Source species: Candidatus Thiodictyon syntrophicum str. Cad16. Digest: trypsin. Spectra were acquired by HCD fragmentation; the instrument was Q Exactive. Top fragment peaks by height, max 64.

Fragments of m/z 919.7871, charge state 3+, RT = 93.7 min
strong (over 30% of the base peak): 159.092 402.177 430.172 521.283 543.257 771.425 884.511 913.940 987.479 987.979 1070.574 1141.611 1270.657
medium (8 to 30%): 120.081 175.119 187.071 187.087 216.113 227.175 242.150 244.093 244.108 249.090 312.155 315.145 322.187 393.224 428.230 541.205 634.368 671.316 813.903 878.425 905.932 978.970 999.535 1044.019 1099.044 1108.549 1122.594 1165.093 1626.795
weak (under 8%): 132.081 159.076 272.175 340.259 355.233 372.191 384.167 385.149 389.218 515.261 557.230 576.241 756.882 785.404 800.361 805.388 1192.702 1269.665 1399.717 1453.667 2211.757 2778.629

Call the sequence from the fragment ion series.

The uncharged mass of the precursor at m/z 919.7871 (3+) is 2756.339 Da.

y ladder (C-terminus first), start = water + proton (19.018):
y1 175.119: +156.101 = R
y2 322.187: +147.068 = F
y3 393.224: +71.037 = A
y4 521.283: +128.059 = Q
y5 634.368: +113.085 = L/I
y6 771.425: +137.057 = H
y7 884.511: +113.086 = L/I
y8 999.535: +115.024 = D
y9 1070.574: +71.039 = A
y10 1141.611: +71.037 = A
y11 1270.657: +129.046 = E
y? 1626.795: +356.138 = a gap (residues unknown)
Step from the last y ion to MH+: 1130.55 = a gap (residues unknown)

The b-ion series, read from the N-terminus, with a start of 1.007 (one proton):
b? 187.071: +186.064 = a gap that fits W, or A + D, or E + G (order open)
b? 244.093: +57.022 = G
b? 430.172: +186.079 = W
b? 543.257: +113.085 = L/I
b? 671.316: +128.059 = Q

The complement of y 1626.795 lies 460.24 from b 671.316: a gap (residues unknown)

Result: <gap 186.064>GWLQ<gap 460.24><gap 356.138>EAADLHLQAFR, incomplete where a mass is shown. Mass does not tell L from I, so L stands for either.

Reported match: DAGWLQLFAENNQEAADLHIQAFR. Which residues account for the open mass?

186.064: DA, 186.064 by calculation
460.24: LFAE, 460.232 by calculation
356.138: NNQ, 356.144 by calculation
Its calculated mass is 2756.331 Da, and the precursor gives 2756.339.

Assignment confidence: confident, 99%
Marked peaks:
175.119,y1
322.187,y2
393.224,y3
521.283,y4
634.368,y5
771.425,y6
884.511,y7
999.535,y8
1070.574,y9
1141.611,y10
1270.657,y11
756.882,y13++
1626.795,y14
813.903,y14++
878.425,y15++
913.940,y16++
987.479,y17++
1044.019,y18++
187.071,b2
244.093,b3
430.172,b4
543.257,b5
671.316,b6
805.388,y14-NH3++
978.970,y17-NH3++
1099.044,y19-H2O++
159.076,a2
402.177,a4
515.261,a5
216.113,int(GW-CO)
242.150,int(LQ)
244.108,int(GW)
315.145,int(AGW)
355.233,int(LQL)
389.218,int(QLF)
428.230,int(WLQ)
120.081,immonium F
159.092,immonium W
987.979,y17++ isotope